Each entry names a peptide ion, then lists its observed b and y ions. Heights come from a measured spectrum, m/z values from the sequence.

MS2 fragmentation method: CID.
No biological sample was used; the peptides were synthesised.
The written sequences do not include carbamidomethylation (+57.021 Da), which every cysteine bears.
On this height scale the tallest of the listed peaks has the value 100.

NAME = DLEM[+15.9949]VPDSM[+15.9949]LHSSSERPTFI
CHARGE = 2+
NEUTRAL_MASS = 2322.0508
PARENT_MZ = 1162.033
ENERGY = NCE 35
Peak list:
mass = 477.271 RelativeIntensity = 4 assignment = y4
mass = 505.196 RelativeIntensity = 17 assignment = b4
mass = 604.265 RelativeIntensity = 25 assignment = b5
mass = 633.372 RelativeIntensity = 17 assignment = y5
mass = 754.364 RelativeIntensity = 4 assignment = y13++
mass = 762.414 RelativeIntensity = 8 assignment = y6
mass = 849.446 RelativeIntensity = 21 assignment = y7
mass = 860.404 RelativeIntensity = 42 assignment = y15++
mass = 909.938 RelativeIntensity = 17 assignment = y16++
mass = 923.901 RelativeIntensity = 12 assignment = b16++
mass = 936.479 RelativeIntensity = 25 assignment = y8
mass = 983.456 RelativeIntensity = 12 assignment = y17++
mass = 1023.511 RelativeIntensity = 62 assignment = y9
mass = 1047.977 RelativeIntensity = 17 assignment = y18++
mass = 1096.485 RelativeIntensity = 25 assignment = b19++
mass = 1104.519 RelativeIntensity = 50 assignment = y19++
mass = 1273.654 RelativeIntensity = 17 assignment = y11
mass = 1300.555 RelativeIntensity = 25 assignment = b11
mass = 1387.587 RelativeIntensity = 12 assignment = b12
mass = 1420.689 RelativeIntensity = 4 assignment = y12
mass = 1507.721 RelativeIntensity = 38 assignment = y13
mass = 1690.693 RelativeIntensity = 8 assignment = b15
mass = 1719.801 RelativeIntensity = 100 assignment = y15
mass = 1846.795 RelativeIntensity = 8 assignment = b16

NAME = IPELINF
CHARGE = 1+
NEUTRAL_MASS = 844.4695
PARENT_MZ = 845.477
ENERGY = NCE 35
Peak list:
mass = 280.129 RelativeIntensity = 4 assignment = y2
mass = 340.187 RelativeIntensity = 74 assignment = b3
mass = 393.213 RelativeIntensity = 3 assignment = y3
mass = 453.271 RelativeIntensity = 100 assignment = b4
mass = 506.297 RelativeIntensity = 4 assignment = y4
mass = 566.355 RelativeIntensity = 86 assignment = b5
mass = 635.340 RelativeIntensity = 18 assignment = y5
mass = 680.398 RelativeIntensity = 86 assignment = b6
mass = 732.393 RelativeIntensity = 38 assignment = y6

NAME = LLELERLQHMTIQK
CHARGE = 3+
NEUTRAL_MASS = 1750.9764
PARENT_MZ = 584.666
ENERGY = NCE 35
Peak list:
mass = 227.175 RelativeIntensity = 5 assignment = b2
mass = 356.218 RelativeIntensity = 2 assignment = b3
mass = 379.205 RelativeIntensity = 2 assignment = y6++
mass = 489.303 RelativeIntensity = 3 assignment = y4
mass = 566.827 RelativeIntensity = 9 assignment = b9++
mass = 577.827 RelativeIntensity = 3 assignment = y9++
mass = 620.344 RelativeIntensity = 3 assignment = y5
mass = 632.348 RelativeIntensity = 2 assignment = b10++
mass = 642.348 RelativeIntensity = 8 assignment = y10++
mass = 682.871 RelativeIntensity = 1 assignment = b11++
mass = 698.890 RelativeIntensity = 23 assignment = y11++
mass = 739.413 RelativeIntensity = 2 assignment = b12++
mass = 754.446 RelativeIntensity = 15 assignment = b6
mass = 757.403 RelativeIntensity = 4 assignment = y6
mass = 763.411 RelativeIntensity = 100 assignment = y12++
mass = 803.443 RelativeIntensity = 8 assignment = b13++
mass = 819.953 RelativeIntensity = 16 assignment = y13++
mass = 995.588 RelativeIntensity = 2 assignment = b8

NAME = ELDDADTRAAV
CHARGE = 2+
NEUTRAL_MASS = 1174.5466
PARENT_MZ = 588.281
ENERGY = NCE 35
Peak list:
mass = 189.123 RelativeIntensity = 8 assignment = y2
mass = 243.134 RelativeIntensity = 6 assignment = b2
mass = 259.158 RelativeIntensity = 1 assignment = y5++
mass = 260.160 RelativeIntensity = 5 assignment = y3
mass = 316.672 RelativeIntensity = 2 assignment = y6++
mass = 358.161 RelativeIntensity = 9 assignment = b3
mass = 409.704 RelativeIntensity = 6 assignment = y8++
mass = 416.262 RelativeIntensity = 18 assignment = y4
mass = 458.704 RelativeIntensity = 13 assignment = b8++
mass = 467.217 RelativeIntensity = 6 assignment = y9++
mass = 473.188 RelativeIntensity = 25 assignment = b4
mass = 494.223 RelativeIntensity = 37 assignment = b9++
mass = 517.309 RelativeIntensity = 37 assignment = y5
mass = 523.759 RelativeIntensity = 9 assignment = y10++
mass = 529.741 RelativeIntensity = 100 assignment = b10++
mass = 544.225 RelativeIntensity = 24 assignment = b5
mass = 632.336 RelativeIntensity = 54 assignment = y6
mass = 659.252 RelativeIntensity = 12 assignment = b6
mass = 703.373 RelativeIntensity = 18 assignment = y7
mass = 760.300 RelativeIntensity = 4 assignment = b7
mass = 818.400 RelativeIntensity = 19 assignment = y8
mass = 916.401 RelativeIntensity = 12 assignment = b8
mass = 933.427 RelativeIntensity = 35 assignment = y9
mass = 987.438 RelativeIntensity = 17 assignment = b9
mass = 1058.475 RelativeIntensity = 11 assignment = b10

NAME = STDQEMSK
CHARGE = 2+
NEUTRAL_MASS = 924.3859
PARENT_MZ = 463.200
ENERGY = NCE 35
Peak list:
mass = 147.113 RelativeIntensity = 4 assignment = y1
mass = 189.087 RelativeIntensity = 24 assignment = b2
mass = 234.145 RelativeIntensity = 11 assignment = y2
mass = 304.114 RelativeIntensity = 4 assignment = b3
mass = 365.185 RelativeIntensity = 8 assignment = y3
mass = 369.160 RelativeIntensity = 6 assignment = y6++
mass = 419.684 RelativeIntensity = 13 assignment = y7++
mass = 432.173 RelativeIntensity = 10 assignment = b4
mass = 494.228 RelativeIntensity = 11 assignment = y4
mass = 561.215 RelativeIntensity = 4 assignment = b5
mass = 622.286 RelativeIntensity = 14 assignment = y5
mass = 692.256 RelativeIntensity = 7 assignment = b6
mass = 737.313 RelativeIntensity = 100 assignment = y6
mass = 779.288 RelativeIntensity = 6 assignment = b7
mass = 838.361 RelativeIntensity = 2 assignment = y7

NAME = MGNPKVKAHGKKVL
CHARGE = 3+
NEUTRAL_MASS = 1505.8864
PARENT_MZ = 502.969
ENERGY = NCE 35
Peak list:
mass = 189.069 RelativeIntensity = 2 assignment = b2
mass = 231.170 RelativeIntensity = 4 assignment = y2
mass = 264.634 RelativeIntensity = 3 assignment = b5++
mass = 303.112 RelativeIntensity = 9 assignment = b3
mass = 314.168 RelativeIntensity = 4 assignment = b6++
mass = 341.224 RelativeIntensity = 34 assignment = y6++
mass = 359.265 RelativeIntensity = 9 assignment = y3
mass = 376.742 RelativeIntensity = 17 assignment = y7++
mass = 378.215 RelativeIntensity = 2 assignment = b7++
mass = 413.734 RelativeIntensity = 6 assignment = b8++
mass = 440.790 RelativeIntensity = 38 assignment = y8++
mass = 482.263 RelativeIntensity = 47 assignment = b9++
mass = 487.360 RelativeIntensity = 19 assignment = y4
mass = 490.324 RelativeIntensity = 17 assignment = y9++
mass = 528.260 RelativeIntensity = 10 assignment = b5
mass = 544.382 RelativeIntensity = 13 assignment = y5
mass = 554.372 RelativeIntensity = 4 assignment = y10++
mass = 574.821 RelativeIntensity = 15 assignment = b11++
mass = 602.898 RelativeIntensity = 88 assignment = y11++
mass = 627.328 RelativeIntensity = 4 assignment = b6
mass = 638.869 RelativeIntensity = 37 assignment = b12++
mass = 659.919 RelativeIntensity = 34 assignment = y12++
mass = 681.441 RelativeIntensity = 11 assignment = y6
mass = 688.403 RelativeIntensity = 100 assignment = b13++
mass = 752.478 RelativeIntensity = 4 assignment = y7
mass = 755.423 RelativeIntensity = 4 assignment = b7
mass = 826.460 RelativeIntensity = 4 assignment = b8
mass = 979.641 RelativeIntensity = 1 assignment = y9

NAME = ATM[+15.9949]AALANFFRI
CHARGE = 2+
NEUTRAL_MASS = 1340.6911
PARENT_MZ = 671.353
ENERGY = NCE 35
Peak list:
mass = 288.203 RelativeIntensity = 8 assignment = y2
mass = 320.127 RelativeIntensity = 1 assignment = b3
mass = 391.165 RelativeIntensity = 3 assignment = b4
mass = 435.271 RelativeIntensity = 10 assignment = y3
mass = 462.202 RelativeIntensity = 8 assignment = b5
mass = 511.793 RelativeIntensity = 2 assignment = y9++
mass = 575.286 RelativeIntensity = 11 assignment = b6
mass = 582.340 RelativeIntensity = 9 assignment = y4
mass = 585.310 RelativeIntensity = 7 assignment = y10++
mass = 605.805 RelativeIntensity = 100 assignment = b11++
mass = 635.834 RelativeIntensity = 4 assignment = y11++
mass = 646.323 RelativeIntensity = 10 assignment = b7
mass = 696.383 RelativeIntensity = 19 assignment = y5
mass = 760.366 RelativeIntensity = 4 assignment = b8
mass = 767.420 RelativeIntensity = 27 assignment = y6
mass = 880.504 RelativeIntensity = 19 assignment = y7
mass = 907.434 RelativeIntensity = 7 assignment = b9
mass = 951.541 RelativeIntensity = 7 assignment = y8
mass = 1022.578 RelativeIntensity = 6 assignment = y9
mass = 1054.503 RelativeIntensity = 9 assignment = b10

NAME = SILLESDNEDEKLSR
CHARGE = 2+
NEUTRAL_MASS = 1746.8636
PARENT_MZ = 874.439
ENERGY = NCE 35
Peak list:
mass = 262.151 RelativeIntensity = 5 assignment = y2
mass = 314.207 RelativeIntensity = 17 assignment = b3
mass = 375.235 RelativeIntensity = 12 assignment = y3
mass = 427.292 RelativeIntensity = 7 assignment = b4
mass = 495.746 RelativeIntensity = 4 assignment = y8++
mass = 503.330 RelativeIntensity = 21 assignment = y4
mass = 553.260 RelativeIntensity = 1 assignment = y9++
mass = 556.334 RelativeIntensity = 6 assignment = b5
mass = 596.776 RelativeIntensity = 14 assignment = y10++
mass = 632.373 RelativeIntensity = 40 assignment = y5
mass = 643.366 RelativeIntensity = 4 assignment = b6
mass = 661.297 RelativeIntensity = 18 assignment = y11++
mass = 717.839 RelativeIntensity = 50 assignment = y12++
mass = 747.400 RelativeIntensity = 21 assignment = y6
mass = 758.393 RelativeIntensity = 6 assignment = b7
mass = 774.381 RelativeIntensity = 83 assignment = y13++
mass = 830.923 RelativeIntensity = 3 assignment = y14++
mass = 990.485 RelativeIntensity = 60 assignment = y8
mass = 1001.479 RelativeIntensity = 5 assignment = b9
mass = 1105.512 RelativeIntensity = 32 assignment = y9
mass = 1116.505 RelativeIntensity = 8 assignment = b10
mass = 1192.544 RelativeIntensity = 100 assignment = y10
mass = 1245.548 RelativeIntensity = 5 assignment = b11
mass = 1321.587 RelativeIntensity = 63 assignment = y11
mass = 1373.643 RelativeIntensity = 3 assignment = b12
mass = 1434.671 RelativeIntensity = 23 assignment = y12
mass = 1486.727 RelativeIntensity = 8 assignment = b13
mass = 1547.755 RelativeIntensity = 6 assignment = y13
mass = 1573.759 RelativeIntensity = 3 assignment = b14